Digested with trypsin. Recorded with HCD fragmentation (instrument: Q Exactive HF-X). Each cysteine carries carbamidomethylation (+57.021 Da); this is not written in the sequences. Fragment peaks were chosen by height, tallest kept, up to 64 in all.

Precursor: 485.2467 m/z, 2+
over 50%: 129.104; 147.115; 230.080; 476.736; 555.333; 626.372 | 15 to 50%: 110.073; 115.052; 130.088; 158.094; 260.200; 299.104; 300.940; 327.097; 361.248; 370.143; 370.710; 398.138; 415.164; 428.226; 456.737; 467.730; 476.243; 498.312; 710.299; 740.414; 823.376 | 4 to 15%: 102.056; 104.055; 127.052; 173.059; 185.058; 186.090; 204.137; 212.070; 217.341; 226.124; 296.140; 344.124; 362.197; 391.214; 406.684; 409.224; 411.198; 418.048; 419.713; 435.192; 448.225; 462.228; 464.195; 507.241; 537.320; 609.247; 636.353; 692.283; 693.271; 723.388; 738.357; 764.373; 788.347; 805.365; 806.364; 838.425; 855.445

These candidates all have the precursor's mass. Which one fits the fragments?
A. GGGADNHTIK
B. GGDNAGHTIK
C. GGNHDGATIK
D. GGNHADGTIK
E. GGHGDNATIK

B

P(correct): 99%
Fragment ions: 147.115 -> y(1); 260.200 -> y(2); 361.248 -> y(3); 498.312 -> y(4); 555.333 -> y(5); 626.372 -> y(6); 740.414 -> y(7); 370.710 -> y(7)^2+; 855.445 -> y(8); 428.226 -> y(8)^2+; 456.737 -> y(9)^2+; 115.052 -> b(2); 230.080 -> b(3); 344.124 -> b(4); 415.164 -> b(5); 609.247 -> b(7); 710.299 -> b(8); 823.376 -> b(9); 129.104 -> y(1)-H2O; 130.088 -> y(1)-NH3; 537.320 -> y(5)-H2O; 723.388 -> y(7)-NH3; 362.197 -> y(7)-NH3^2+; 838.425 -> y(8)-NH3; 419.713 -> y(8)-NH3^2+; 448.225 -> y(9)-NH3^2+; 212.070 -> b(3)-H2O; 327.097 -> b(4)-NH3; 398.138 -> b(5)-NH3; 692.283 -> b(8)-H2O; 693.271 -> b(8)-NH3; 805.365 -> b(9)-H2O; 806.364 -> b(9)-NH3; 476.243 -> prec-H2O^2+; 476.736 -> prec-NH3^2+; 158.094 -> NA-CO internal; 173.059 -> GD internal; 186.090 -> NA internal; 296.140 -> GHT internal; 409.224 -> GHTI internal; 110.073 -> immonium H